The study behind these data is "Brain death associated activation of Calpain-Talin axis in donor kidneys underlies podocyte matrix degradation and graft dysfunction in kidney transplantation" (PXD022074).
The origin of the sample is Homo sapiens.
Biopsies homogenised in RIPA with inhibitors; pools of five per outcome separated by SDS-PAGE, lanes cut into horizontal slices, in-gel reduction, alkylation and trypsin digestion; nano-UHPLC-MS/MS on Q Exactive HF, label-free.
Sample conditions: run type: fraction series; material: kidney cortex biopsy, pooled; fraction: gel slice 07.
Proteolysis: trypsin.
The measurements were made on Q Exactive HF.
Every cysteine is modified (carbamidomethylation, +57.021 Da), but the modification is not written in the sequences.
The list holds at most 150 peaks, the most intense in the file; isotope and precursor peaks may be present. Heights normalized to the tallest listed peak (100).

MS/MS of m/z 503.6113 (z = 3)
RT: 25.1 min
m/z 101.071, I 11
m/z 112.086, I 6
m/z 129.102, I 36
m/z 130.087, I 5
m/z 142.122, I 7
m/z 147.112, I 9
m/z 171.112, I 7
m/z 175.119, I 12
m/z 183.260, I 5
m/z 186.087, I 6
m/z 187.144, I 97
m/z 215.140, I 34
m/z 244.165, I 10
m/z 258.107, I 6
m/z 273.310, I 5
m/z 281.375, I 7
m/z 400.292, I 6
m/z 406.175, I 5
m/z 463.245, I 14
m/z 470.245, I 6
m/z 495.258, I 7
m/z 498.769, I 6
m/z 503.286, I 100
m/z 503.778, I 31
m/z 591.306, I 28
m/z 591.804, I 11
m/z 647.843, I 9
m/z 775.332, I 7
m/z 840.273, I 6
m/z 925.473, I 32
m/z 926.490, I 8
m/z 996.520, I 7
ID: ITIGQAPTEKGHTR
Certainty: very likely
Runners-up: none close
Modified residues: none
Molecular formula: C64H109N21O21
Theoretical neutral mass: 1507.8107 Da
Precursor mass error: +0.9 ppm
Explained intensity: 52%
Cleavages seen: 6 of 13
Organism: Homo sapiens
Neutral mass: 1507.812 Da
Peak annotations:
- Imm-Q, 101.071
- Imm-R-NH3, 112.086
- internal IG, 171.112
- y1, 175.119
- internal GQ, 186.087
- a2, 187.144
- b2, 215.140
- y8 2+, 463.245
- y4, 470.245
- y9 2+, 498.769
- y11 2+, 591.306
- y11 2+ M+1, 591.804
- y12 2+, 647.843
- y8, 925.473
- y9, 996.520